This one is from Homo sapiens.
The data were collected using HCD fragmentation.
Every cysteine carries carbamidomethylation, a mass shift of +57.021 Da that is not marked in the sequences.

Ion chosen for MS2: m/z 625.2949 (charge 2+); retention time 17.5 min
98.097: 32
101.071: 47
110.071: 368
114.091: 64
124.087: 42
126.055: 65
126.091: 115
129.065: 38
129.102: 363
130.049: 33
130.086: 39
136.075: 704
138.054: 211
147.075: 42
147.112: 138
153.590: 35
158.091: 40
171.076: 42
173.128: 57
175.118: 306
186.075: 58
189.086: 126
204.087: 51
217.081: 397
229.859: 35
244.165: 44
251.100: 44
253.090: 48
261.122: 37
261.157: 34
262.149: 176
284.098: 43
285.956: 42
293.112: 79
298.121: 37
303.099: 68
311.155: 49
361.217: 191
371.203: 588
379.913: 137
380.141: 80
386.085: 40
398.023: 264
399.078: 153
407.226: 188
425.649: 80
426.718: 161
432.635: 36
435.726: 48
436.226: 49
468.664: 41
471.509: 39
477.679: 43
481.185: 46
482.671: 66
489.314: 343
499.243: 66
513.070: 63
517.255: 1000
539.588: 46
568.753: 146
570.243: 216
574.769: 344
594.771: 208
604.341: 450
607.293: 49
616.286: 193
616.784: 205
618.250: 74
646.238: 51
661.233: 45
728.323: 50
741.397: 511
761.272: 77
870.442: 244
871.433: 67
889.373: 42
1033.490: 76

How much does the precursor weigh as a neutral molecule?
First m/z − 1.00728, then × 2: 1248.575 Da.

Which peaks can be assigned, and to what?
175.12 (y1 +R); 262.15 (y2 +S); 361.22 (y3 +V); 489.31 (y4 +K); 604.34 (y5 +D); 741.40 (y6 +H); 371.20 (y6++); 870.44 (y7 +E); 435.73 (y7++); 1033.49 (y8 +Y); 517.26 (y8++); 574.77 (y9++ +D); 217.08 (b2 +TD); 380.14 (b3 +Y); 646.24 (b5 +EH); 761.27 (b6 +D); 889.37 (b7 +K); 158.09 (y1-NH3); 426.72 (y7-H2O++); 189.09 (a2); 618.25 (a5); 616.29 (precursor-H2O++); 616.78 (precursor-NH3++); 253.09 (int(HD)); 293.11 (int(YE)); 110.07 (Imm-H); 136.08 (Imm-Y); 436.23 (y7++ isotope)

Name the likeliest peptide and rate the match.
TDYEHDKVSR
Posterior probability: 0.99